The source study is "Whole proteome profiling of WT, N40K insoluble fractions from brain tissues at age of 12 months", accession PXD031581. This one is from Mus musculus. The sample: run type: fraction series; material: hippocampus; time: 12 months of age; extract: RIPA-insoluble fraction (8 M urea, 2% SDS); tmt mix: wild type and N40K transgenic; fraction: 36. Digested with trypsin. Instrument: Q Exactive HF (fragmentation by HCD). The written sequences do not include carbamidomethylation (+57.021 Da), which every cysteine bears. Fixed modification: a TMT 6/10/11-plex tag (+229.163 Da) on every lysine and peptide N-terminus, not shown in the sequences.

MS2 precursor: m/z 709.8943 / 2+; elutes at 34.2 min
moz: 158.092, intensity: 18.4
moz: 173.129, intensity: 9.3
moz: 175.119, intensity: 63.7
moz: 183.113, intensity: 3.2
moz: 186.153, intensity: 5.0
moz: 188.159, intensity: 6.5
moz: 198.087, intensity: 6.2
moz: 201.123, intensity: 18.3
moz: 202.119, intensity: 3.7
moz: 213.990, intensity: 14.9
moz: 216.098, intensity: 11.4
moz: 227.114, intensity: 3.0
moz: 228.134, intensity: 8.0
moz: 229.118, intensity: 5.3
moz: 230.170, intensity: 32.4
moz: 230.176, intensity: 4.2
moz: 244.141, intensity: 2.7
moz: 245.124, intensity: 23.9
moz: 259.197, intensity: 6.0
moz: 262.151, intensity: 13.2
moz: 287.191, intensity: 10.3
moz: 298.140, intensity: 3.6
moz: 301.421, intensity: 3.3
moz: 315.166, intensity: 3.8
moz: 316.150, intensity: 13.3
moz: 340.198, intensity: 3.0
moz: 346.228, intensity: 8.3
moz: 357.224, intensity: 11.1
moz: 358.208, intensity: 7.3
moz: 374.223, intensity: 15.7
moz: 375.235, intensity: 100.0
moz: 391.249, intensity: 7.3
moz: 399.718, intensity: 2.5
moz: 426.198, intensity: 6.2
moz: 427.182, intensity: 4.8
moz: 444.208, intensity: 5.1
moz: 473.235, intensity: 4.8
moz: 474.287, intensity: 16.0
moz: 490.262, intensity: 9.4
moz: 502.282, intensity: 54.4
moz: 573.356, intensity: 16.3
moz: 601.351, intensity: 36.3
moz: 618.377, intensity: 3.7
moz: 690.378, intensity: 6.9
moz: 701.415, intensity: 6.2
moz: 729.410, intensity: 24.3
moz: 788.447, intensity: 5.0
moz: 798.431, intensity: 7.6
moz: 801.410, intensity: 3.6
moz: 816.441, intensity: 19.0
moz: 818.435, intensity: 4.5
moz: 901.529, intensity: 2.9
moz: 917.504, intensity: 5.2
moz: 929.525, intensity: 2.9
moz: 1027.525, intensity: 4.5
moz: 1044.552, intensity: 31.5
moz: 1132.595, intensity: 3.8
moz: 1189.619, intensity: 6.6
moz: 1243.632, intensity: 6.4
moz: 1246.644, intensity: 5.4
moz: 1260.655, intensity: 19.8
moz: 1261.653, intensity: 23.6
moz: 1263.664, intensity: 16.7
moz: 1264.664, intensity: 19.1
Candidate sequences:
#1 GSQVQSLDLSR	0.99
Formula: C56[13C]4H104N17[15N]O21
Error: +0.9 ppm
Intensity explained: 80%
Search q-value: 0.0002
Protein: Laminin subunit alpha-1 (Lama1, P19137)
Residues: 3056-3066
Taxon: Mus musculus
Precursor neutral mass: 1417.774 Da
Order not shown by the fragments: none
What each peak is:
moz: 158.092, intensity: 18.4, ion: y1-NH3
moz: 173.129, intensity: 9.3, ion: int. SL-CO
moz: 175.119, intensity: 63.7, ion: y1
moz: 183.113, intensity: 3.2, ion: int. SL-H2O
moz: 186.153, intensity: 5.0, ion: ?
moz: 188.159, intensity: 6.5, ion: ?
moz: 198.087, intensity: 6.2, ion: int. SQ-H2O
moz: 201.123, intensity: 18.3, ion: int. SL
moz: 202.119, intensity: 3.7, ion: ?
moz: 213.990, intensity: 14.9, ion: ?
moz: 216.098, intensity: 11.4, ion: int. SQ
moz: 227.114, intensity: 3.0, ion: ?
moz: 228.134, intensity: 8.0, ion: int. QV
moz: 229.118, intensity: 5.3, ion: int. LD
moz: 230.170, intensity: 32.4, ion: whole tag
moz: 230.176, intensity: 4.2, ion: ?
moz: 244.141, intensity: 2.7, ion: y2-H2O
moz: 245.124, intensity: 23.9, ion: y2-NH3
moz: 259.197, intensity: 6.0, ion: a1
moz: 262.151, intensity: 13.2, ion: y2
moz: 287.191, intensity: 10.3, ion: b1
moz: 298.140, intensity: 3.6, ion: int. SLD-H2O
moz: 301.421, intensity: 3.3, ion: ?
moz: 315.166, intensity: 3.8, ion: int. SQV
moz: 316.150, intensity: 13.3, ion: int. SLD
moz: 340.198, intensity: 3.0, ion: ?
moz: 346.228, intensity: 8.3, ion: a2
moz: 357.224, intensity: 11.1, ion: y3-H2O
moz: 358.208, intensity: 7.3, ion: y3-NH3
moz: 374.223, intensity: 15.7, ion: b2
moz: 375.235, intensity: 100.0, ion: y3
moz: 391.249, intensity: 7.3, ion: ?
moz: 399.718, intensity: 2.5, ion: ?
moz: 426.198, intensity: 6.2, ion: ?
moz: 427.182, intensity: 4.8, ion: ?
moz: 444.208, intensity: 5.1, ion: int. QSLD
moz: 473.235, intensity: 4.8, ion: y4-NH3
moz: 474.287, intensity: 16.0, ion: a3
moz: 490.262, intensity: 9.4, ion: y4
moz: 502.282, intensity: 54.4, ion: b3
moz: 573.356, intensity: 16.3, ion: a4
moz: 601.351, intensity: 36.3, ion: b4
moz: 618.377, intensity: 3.7, ion: ?
moz: 690.378, intensity: 6.9, ion: y6
moz: 701.415, intensity: 6.2, ion: a5
moz: 729.410, intensity: 24.3, ion: b5
moz: 788.447, intensity: 5.0, ion: a6
moz: 798.431, intensity: 7.6, ion: b6-H2O
moz: 801.410, intensity: 3.6, ion: y7-NH3
moz: 816.441, intensity: 19.0, ion: b6
moz: 818.435, intensity: 4.5, ion: y7
moz: 901.529, intensity: 2.9, ion: a7
moz: 917.504, intensity: 5.2, ion: y8
moz: 929.525, intensity: 2.9, ion: b7
moz: 1027.525, intensity: 4.5, ion: b8-NH3
moz: 1044.552, intensity: 31.5, ion: b8
moz: 1132.595, intensity: 3.8, ion: y10
moz: 1189.619, intensity: 6.6, ion: ?
moz: 1243.632, intensity: 6.4, ion: ?
moz: 1246.644, intensity: 5.4, ion: ?
moz: 1260.655, intensity: 19.8, ion: ?
moz: 1261.653, intensity: 23.6, ion: ?
moz: 1263.664, intensity: 16.7, ion: ?
moz: 1264.664, intensity: 19.1, ion: ?